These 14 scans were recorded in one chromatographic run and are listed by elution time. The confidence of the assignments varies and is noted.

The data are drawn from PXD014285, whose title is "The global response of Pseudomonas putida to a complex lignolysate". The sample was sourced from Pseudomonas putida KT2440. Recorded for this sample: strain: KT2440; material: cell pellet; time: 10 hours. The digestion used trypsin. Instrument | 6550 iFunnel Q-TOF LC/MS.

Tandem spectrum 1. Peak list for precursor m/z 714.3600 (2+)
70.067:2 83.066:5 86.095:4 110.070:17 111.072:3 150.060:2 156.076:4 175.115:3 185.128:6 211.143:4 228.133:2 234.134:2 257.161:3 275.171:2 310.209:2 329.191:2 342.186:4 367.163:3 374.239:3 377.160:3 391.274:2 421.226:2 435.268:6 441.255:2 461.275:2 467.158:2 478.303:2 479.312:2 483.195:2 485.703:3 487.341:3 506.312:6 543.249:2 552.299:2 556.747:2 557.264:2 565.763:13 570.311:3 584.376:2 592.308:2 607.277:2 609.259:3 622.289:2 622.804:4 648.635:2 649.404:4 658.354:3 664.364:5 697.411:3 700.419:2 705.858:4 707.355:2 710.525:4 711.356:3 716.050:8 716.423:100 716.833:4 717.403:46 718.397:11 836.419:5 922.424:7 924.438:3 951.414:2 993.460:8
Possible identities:
1. ALIHAGTGN(+0.98)GSVSSR, very low
2. AIIHAGTGN(+0.98)GSVSSR, very low
The I/L forms fit the peaks equally well.
Peak labels, assuming the first: 592.308 y6 | 922.424 y10 | 993.460 y11 | 565.763 y12++ | 185.128 b2 | 435.268 b4 | 506.312 b5 | 836.419 b9 | 556.747 y12-H2O++ | 705.858 p-NH3++ | 86.095 Imm-L/I | 110.070 Imm-H

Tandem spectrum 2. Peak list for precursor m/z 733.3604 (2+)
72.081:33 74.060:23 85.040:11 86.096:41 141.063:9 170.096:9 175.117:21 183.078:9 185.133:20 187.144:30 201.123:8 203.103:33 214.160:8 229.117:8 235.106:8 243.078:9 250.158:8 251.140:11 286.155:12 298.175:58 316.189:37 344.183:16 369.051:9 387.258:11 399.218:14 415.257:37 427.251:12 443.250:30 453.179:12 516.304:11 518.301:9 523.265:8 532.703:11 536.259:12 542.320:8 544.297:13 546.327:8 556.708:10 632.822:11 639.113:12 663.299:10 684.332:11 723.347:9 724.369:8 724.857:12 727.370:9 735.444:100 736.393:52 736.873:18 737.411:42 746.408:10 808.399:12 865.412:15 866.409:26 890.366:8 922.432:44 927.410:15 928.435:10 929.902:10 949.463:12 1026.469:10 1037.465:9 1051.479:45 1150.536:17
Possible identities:
1. TTLVEGGN(+0.98)GLSNFR, fairly high
Backbone bonds with an ion: 8 of 13; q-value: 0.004; Taxon: Pseudomonas putida
Peak labels: 175.117 y1 | 523.265 y4 | 808.399 y7 | 865.412 y8 | 922.432 y9 | 1051.479 y10 | 1150.536 y11 | 203.103 b2 | 316.189 b3 | 415.257 b4 | 544.297 b5 | 298.175 b3-H2O | 74.060 a1 | 387.258 a4 | 516.304 a5 | 724.369 p-H2O++ | 724.857 p-NH3++ | 443.250 int(TLVE) | 72.081 Imm-V | 86.096 Imm-L/I

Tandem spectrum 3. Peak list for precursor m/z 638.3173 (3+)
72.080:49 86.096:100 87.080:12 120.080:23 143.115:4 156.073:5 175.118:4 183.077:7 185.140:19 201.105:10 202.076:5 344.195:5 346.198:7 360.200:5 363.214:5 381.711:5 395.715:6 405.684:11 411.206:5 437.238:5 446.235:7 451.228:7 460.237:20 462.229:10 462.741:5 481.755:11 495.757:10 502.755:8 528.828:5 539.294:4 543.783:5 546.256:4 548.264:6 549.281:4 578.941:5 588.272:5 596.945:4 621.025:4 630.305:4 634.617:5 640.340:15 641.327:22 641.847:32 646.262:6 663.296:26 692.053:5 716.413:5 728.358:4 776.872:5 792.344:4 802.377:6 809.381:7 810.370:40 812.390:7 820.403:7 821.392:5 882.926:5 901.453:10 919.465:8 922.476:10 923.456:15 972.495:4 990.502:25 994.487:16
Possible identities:
1. EAPLHASNVAIFN(+0.98)GETNK, fairly high
Backbone bonds with an ion: 6 of 17; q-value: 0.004; Taxon: Pseudomonas putida
Peak labels: 548.264 y5 | 663.296 y6 | 810.370 y7 | 405.684 y7++ | 923.456 y8 | 462.229 y8++ | 994.487 y9 | 820.403 b8 | 919.465 b9 | 460.237 b9++ | 990.502 b10 | 495.757 b10++ | 344.195 y3-H2O | 646.262 y6-NH3 | 183.077 b2-H2O | 802.377 b8-H2O | 901.453 b9-H2O | 451.228 b9-H2O++ | 972.495 b10-H2O | 543.783 b11-NH3++ | 72.080 Imm-V | 86.096 Imm-L/I | 120.080 Imm-F

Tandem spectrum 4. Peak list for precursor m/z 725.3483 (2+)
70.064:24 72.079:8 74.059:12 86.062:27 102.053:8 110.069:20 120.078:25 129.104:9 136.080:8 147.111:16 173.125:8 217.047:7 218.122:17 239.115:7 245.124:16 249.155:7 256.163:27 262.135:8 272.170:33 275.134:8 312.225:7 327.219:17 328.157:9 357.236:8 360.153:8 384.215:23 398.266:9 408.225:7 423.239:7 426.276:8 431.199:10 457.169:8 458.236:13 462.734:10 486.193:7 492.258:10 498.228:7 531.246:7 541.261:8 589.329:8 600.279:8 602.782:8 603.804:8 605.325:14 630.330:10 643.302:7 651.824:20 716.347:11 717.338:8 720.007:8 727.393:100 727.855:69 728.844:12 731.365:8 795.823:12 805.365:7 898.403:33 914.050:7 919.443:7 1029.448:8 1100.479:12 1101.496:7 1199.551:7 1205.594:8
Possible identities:
1. FPN(+0.98)GNAAATPFVDK, medium
Peak labels: 147.111 y1 | 262.135 y2 | 605.325 y5 | 1205.594 y12 | 651.824 y13++ | 245.124 b2 | 360.153 b3 | 643.302 y13-NH3++ | 716.347 p-H2O++ | 70.064 Imm-P | 72.079 Imm-V | 74.059 Imm-T | 120.078 Imm-F

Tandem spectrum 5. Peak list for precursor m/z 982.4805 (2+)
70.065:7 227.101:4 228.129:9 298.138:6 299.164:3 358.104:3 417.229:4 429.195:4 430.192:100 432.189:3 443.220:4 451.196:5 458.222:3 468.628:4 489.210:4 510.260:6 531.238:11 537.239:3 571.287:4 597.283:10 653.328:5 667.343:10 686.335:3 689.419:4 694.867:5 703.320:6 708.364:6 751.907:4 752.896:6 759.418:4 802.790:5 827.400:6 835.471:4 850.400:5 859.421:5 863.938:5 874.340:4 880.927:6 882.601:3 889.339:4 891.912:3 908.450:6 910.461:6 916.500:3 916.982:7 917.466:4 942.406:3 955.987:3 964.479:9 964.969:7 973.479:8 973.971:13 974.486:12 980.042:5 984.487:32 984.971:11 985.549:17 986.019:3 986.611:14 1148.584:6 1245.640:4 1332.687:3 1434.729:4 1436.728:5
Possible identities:
1. QVGDHLAELGQLATTPEAN, medium
Peak labels: 430.192 y4 | 531.238 y5 | 703.320 y7 | 537.239 b5 | 850.400 b8 | 1332.687 b13 | 880.927 b17++ | 708.364 b14-H2O++ | 973.479 p-H2O++ | 973.971 p-NH3++ | 298.138 int(PEA) | 429.195 int(TTPE) | 70.065 Imm-P

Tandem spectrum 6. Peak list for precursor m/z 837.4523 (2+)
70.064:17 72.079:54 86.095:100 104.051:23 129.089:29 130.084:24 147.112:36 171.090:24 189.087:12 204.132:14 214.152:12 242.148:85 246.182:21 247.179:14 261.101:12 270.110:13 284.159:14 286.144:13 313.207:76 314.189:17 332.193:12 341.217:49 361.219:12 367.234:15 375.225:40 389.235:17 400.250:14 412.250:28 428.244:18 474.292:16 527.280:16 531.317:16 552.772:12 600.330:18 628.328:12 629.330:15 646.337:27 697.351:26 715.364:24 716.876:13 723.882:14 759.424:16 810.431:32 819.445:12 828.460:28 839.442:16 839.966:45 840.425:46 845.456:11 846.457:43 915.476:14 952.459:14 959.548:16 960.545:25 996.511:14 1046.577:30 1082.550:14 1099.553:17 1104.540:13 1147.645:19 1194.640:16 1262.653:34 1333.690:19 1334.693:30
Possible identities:
1. AGLVADTSISLN(+0.98)GVEVK, fairly high
Backbone bonds with an ion: 14 of 16; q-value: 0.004; Taxon: Pseudomonas putida
Peak labels: 147.112 y1 | 246.182 y2 | 375.225 y3 | 474.292 y4 | 531.317 y5 | 646.337 y6 | 759.424 y7 | 846.457 y8 | 959.548 y9 | 1046.577 y10 | 1262.653 y12 | 1333.690 y13 | 716.876 y14++ | 242.148 b3 | 341.217 b4 | 412.250 b5 | 527.280 b6 | 628.328 b7 | 715.364 b8 | 828.460 b9 | 915.476 b10 | 130.084 y1-NH3 | 697.351 b8-H2O | 810.431 b9-H2O | 214.152 a3 | 600.330 a7 | 189.087 int(TS) | 72.079 Imm-V | 86.095 Imm-L/I | 1334.693 y13 isotope

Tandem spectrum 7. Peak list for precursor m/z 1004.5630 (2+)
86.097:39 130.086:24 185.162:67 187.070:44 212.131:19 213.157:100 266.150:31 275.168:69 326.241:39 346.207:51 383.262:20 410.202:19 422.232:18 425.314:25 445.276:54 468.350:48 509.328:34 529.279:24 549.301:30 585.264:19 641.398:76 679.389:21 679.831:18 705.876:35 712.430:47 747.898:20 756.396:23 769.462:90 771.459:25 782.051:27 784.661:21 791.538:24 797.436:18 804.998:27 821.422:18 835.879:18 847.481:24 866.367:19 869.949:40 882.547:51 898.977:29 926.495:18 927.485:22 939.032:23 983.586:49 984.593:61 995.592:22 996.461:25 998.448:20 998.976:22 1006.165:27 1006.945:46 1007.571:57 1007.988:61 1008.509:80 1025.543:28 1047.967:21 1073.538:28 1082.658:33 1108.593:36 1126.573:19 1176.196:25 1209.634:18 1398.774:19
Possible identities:
1. VLLVAN(+0.98)GEEVTIGAPVVAGAK, fairly high
Backbone bonds with an ion: 13 of 20; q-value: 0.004; Taxon: Pseudomonas putida
Peak labels: 275.168 y3 | 346.207 y4 | 445.276 y5 | 641.398 y7 | 712.430 y8 | 769.462 y9 | 882.547 y10 | 983.586 y11 | 1082.658 y12 | 213.157 b2 | 326.241 b3 | 425.314 b4 | 797.436 b8 | 926.495 b9 | 1025.543 b10 | 130.086 y1-NH3 | 747.898 y16-H2O++ | 1008.509 b10-NH3 | 1108.593 b11-H2O | 185.162 a2 | 187.070 int(AN(+0.98)) | 86.097 Imm-L/I | 984.593 y11 isotope

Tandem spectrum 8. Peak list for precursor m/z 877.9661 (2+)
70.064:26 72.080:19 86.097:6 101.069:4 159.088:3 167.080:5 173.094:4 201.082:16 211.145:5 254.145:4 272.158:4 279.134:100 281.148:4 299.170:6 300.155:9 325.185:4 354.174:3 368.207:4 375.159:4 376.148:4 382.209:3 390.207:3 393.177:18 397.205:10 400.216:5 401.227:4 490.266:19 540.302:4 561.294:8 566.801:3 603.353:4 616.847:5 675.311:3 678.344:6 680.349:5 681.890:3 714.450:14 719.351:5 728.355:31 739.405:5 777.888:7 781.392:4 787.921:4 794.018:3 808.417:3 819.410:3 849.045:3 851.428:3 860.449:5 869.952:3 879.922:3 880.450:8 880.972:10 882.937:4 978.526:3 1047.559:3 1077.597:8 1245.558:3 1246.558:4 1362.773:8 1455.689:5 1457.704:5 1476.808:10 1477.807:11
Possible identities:
1. ELVEHSIGLVTALNPY, low
Peak labels: 279.134 y2 | 393.177 y3 | 678.344 y6 | 808.417 b7 | 978.526 b9 | 1077.597 b10 | 1362.773 b13 | 681.890 b13++ | 1476.808 b14 | 376.148 y3-NH3 | 173.094 int(TA) | 272.158 int(VTA) | 299.170 int(ALN) | 325.185 int(LNP) | 70.064 Imm-P | 72.080 Imm-V | 86.097 Imm-L/I | 1477.807 b14 isotope

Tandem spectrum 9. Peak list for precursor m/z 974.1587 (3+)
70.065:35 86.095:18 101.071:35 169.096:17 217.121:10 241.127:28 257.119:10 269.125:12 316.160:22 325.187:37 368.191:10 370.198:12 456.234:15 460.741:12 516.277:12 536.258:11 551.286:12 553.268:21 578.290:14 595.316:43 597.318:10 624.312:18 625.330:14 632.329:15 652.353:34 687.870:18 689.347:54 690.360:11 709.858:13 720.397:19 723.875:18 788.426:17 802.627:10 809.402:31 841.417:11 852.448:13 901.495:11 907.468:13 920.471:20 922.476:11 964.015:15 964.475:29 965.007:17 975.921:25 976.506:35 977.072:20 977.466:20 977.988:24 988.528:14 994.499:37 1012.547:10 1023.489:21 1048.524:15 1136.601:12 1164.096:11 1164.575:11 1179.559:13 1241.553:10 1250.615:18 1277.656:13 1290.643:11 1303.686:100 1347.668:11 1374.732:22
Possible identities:
1. GNPVQVN(+0.98)GNLPQAGAQAPAFSLVGEGLADK, medium
2. GNPVQVNGN(+0.98)LPQAGAQAPAFSLVGEGLADK, very low
Same sequence; the site is what is uncertain.
Taxon: Pseudomonas putida
Peak labels, assuming the first: 632.329 y6 | 689.347 y7 | 788.426 y8 | 901.495 y9 | 988.528 y10 | 1303.686 y13 | 652.353 y13++ | 1374.732 y14 | 687.870 y14++ | 964.015 y20++ | 269.125 b3 | 368.191 b4 | 595.316 b6 | 994.499 b10 | 1290.643 b13 | 1347.668 b14 | 578.290 b6-NH3 | 977.466 b10-NH3 | 241.127 a3 | 169.096 int(AP) | 325.187 int(PVQ) | 70.065 Imm-P | 86.095 Imm-L/I | 101.071 Imm-Q

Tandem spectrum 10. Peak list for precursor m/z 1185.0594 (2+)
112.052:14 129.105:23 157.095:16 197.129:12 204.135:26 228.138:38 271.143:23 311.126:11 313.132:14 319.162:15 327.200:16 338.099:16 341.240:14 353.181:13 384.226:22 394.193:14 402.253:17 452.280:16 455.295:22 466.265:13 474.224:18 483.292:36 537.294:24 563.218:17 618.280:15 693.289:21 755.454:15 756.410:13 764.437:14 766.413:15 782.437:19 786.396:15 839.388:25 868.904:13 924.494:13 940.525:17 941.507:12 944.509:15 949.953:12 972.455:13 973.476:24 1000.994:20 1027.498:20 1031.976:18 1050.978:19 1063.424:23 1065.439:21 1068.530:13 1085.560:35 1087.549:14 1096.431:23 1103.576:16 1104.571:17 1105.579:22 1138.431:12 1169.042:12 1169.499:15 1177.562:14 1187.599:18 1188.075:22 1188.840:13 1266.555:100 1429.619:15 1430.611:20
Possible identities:
1. GVINVGLEGTYPPFSFQDEN(+0.98)GK, low
Peak labels: 204.135 y2 | 319.162 y3 | 1169.499 y10 | 1266.555 y11 | 1429.619 y12 | 157.095 b2 | 384.226 b4 | 483.292 b5 | 782.437 b8 | 940.525 b10 | 1103.576 b11 | 466.265 b5-NH3 | 764.437 b8-H2O | 1085.560 b11-H2O | 129.105 a2 | 455.295 a5 | 327.200 int(VIN) | 1104.571 b11 isotope | 1105.579 b11 2nd isotope | 1430.611 y12 isotope

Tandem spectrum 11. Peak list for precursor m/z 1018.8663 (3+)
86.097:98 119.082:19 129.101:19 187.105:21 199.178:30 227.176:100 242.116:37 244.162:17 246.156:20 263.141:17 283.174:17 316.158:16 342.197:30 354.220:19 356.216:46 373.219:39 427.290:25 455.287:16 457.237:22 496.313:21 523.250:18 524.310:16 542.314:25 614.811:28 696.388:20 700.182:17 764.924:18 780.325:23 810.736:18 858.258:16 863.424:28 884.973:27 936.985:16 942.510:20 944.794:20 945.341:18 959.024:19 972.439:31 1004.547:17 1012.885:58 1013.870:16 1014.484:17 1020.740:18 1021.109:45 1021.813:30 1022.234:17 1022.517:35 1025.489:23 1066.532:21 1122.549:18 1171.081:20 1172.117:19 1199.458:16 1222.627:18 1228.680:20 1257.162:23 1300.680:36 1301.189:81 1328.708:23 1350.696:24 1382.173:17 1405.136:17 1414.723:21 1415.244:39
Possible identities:
1. ILEVSATDIENTQLDGKPLTDLLMAPTR, medium
Peak labels: 373.219 y3 | 884.973 y16++ | 1257.162 y23++ | 1300.680 y24++ | 227.176 b2 | 356.216 b3 | 455.287 b4 | 542.314 b5 | 942.510 b9 | 1414.723 b13 | 524.310 b5-H2O | 696.388 b7-H2O | 199.178 a2 | 427.290 a4 | 1012.885 p-H2O+++ | 283.174 int(GKP) | 457.237 int(NTQL) | 86.097 Imm-L/I | 1301.189 y24++ isotope

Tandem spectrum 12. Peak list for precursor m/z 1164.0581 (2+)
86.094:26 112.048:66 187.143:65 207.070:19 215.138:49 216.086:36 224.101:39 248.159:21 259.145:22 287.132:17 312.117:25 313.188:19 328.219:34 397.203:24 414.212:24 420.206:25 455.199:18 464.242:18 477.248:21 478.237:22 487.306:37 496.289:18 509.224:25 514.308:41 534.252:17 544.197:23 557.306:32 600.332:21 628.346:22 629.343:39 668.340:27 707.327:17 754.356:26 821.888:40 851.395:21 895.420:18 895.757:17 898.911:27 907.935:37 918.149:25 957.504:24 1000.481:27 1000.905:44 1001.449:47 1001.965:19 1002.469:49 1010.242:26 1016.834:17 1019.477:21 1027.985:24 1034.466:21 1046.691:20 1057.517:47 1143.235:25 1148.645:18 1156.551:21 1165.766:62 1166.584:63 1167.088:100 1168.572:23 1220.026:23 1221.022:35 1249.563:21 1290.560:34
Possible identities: unassigned

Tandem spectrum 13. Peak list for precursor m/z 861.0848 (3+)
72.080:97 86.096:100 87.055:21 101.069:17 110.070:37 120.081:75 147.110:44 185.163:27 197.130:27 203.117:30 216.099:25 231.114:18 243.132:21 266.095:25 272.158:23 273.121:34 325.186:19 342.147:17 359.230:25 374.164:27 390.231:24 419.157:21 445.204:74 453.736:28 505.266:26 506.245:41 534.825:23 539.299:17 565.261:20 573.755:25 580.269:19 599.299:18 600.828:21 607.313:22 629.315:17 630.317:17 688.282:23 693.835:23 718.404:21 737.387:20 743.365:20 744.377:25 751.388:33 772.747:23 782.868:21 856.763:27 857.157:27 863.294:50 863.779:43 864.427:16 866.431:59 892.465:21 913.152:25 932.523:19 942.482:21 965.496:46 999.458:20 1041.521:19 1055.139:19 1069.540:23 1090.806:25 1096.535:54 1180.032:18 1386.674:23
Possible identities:
1. ATSGQPGGLQNFVEVMVDFVN(+0.98)GSVK, medium
Peak labels: 147.110 y1 | 390.231 y4 | 505.266 y5 | 751.388 y7 | 866.431 y8 | 965.496 y9 | 1096.535 y10 | 445.204 b5 | 1386.674 b14 | 273.121 int(SGQ) | 325.186 int(PGGL) | 72.080 Imm-V | 86.096 Imm-L/I | 87.055 Imm-N | 120.081 Imm-F

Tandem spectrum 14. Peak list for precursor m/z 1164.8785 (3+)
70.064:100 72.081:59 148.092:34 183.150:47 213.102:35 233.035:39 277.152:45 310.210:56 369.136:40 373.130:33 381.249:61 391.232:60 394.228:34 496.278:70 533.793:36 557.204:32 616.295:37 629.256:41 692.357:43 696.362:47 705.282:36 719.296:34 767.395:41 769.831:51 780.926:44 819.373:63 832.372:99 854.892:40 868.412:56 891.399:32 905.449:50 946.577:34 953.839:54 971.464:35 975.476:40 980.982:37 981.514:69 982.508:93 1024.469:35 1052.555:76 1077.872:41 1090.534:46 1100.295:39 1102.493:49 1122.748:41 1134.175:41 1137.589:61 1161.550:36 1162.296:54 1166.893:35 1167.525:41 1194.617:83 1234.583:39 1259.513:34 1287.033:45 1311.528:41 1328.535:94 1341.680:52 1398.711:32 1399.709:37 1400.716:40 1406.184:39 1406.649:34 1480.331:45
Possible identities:
1. NPGDEGYVDYFAPIVADAEAGFGGVLNAYELMK, fairly high
Backbone bonds with an ion: 8 of 32
Peak labels: 391.232 y3 | 868.412 y7 | 981.514 y8 | 1137.589 y10 | 1194.617 y11 | 1341.680 y12 | 1398.711 y13 | 1328.535 b12 | 1311.528 b12-NH3 | 310.210 int(PIV) | 381.249 int(APIV) | 496.278 int(PIVAD) | 70.064 Imm-P | 72.081 Imm-V | 1399.709 y13 isotope | 1400.716 y13 2nd isotope